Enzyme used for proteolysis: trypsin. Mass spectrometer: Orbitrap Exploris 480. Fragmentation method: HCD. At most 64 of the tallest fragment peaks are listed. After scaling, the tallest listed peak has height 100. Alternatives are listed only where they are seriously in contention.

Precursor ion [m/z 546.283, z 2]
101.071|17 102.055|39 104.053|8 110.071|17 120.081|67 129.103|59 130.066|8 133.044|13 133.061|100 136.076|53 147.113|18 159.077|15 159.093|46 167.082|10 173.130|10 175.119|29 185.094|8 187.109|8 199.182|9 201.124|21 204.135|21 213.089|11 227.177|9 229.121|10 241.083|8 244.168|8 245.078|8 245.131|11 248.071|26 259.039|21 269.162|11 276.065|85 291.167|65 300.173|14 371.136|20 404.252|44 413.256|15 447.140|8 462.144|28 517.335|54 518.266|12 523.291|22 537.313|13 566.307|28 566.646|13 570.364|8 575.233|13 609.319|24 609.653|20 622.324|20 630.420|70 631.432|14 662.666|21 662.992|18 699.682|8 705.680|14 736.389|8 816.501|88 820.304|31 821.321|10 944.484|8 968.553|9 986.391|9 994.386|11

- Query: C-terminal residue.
  Lysine [K].

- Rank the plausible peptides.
  #1 DC(cam)WLIISGK - 0.99

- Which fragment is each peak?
  m/z 129.103: y_1-H2O
m/z 133.044: imm. C(cam)
m/z 147.113: y_1
m/z 159.093: imm. W
m/z 187.109: y_2-NH3
m/z 204.135: y_2
m/z 248.071: a_2
m/z 276.065: b_2
m/z 291.167: y_3
m/z 404.252: y_4
m/z 413.256: internal WLI
m/z 462.144: b_3
m/z 517.335: y_5
m/z 575.233: b_4
m/z 630.420: y_6
m/z 816.501: y_7

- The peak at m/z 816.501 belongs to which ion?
  The identity of the m/z 816.501 peak is y_7: the last 7 residues (WLIISGK), charge 1+.

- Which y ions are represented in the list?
  y1, y2, y3, y4, y5, y6 and y7.